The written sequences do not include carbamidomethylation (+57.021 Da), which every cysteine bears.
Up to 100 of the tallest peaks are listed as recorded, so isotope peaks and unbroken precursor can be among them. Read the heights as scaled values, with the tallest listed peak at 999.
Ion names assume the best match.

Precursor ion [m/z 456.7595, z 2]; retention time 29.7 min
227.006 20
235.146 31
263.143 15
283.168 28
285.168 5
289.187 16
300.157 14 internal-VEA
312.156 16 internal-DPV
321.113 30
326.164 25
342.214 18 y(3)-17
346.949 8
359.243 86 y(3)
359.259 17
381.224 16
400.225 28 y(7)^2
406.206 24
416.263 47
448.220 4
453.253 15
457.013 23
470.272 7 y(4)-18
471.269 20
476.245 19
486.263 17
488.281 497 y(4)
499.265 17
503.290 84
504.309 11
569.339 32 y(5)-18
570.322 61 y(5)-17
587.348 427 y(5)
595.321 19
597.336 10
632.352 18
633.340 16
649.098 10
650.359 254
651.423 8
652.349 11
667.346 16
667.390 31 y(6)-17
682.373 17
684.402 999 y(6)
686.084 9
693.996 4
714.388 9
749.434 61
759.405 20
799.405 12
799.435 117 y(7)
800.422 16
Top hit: LDPVEALR
How sure: confident, 99%
PTMs: none | Molecular formula: C40H69N11O13 | Calculated mass: 911.5076 Da | Error: -3.5 ppm | Matched intensity: 70% | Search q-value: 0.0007 | Species: Caulobacter vibrioides | Measured neutral mass: 911.504 Da

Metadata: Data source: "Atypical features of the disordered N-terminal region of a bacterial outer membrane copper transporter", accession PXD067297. Species sampled: Caulobacter vibrioides NA1000. Protein cleavage by trypsin. The data come from timsTOF Pro.